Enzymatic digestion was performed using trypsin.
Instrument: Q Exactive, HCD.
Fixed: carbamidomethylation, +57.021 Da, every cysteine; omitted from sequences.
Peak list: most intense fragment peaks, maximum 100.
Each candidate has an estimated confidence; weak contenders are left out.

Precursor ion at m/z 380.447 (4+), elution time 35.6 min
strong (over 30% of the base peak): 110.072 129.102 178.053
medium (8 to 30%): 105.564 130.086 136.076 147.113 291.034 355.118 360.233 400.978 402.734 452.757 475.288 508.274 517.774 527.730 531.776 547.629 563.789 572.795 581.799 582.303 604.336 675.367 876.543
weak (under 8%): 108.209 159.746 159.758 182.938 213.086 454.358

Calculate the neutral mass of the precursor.
The value is 1517.759 Da, the product of (m/z − 1.00728) and 4.

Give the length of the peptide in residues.
Peptide length = 13 residues.

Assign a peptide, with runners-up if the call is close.
INEEETKAEEAKK
Confidence: confident
Alternative assignments: nothing close

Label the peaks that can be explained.
129.10,y1-H2O
130.09,y1-NH3
147.11,y1
452.76,y8++
475.29,y4
508.27,y9-H2O++
572.80,y10-H2O++
581.80,y10++
582.30,y10++ isotope
604.34,y5
675.37,y6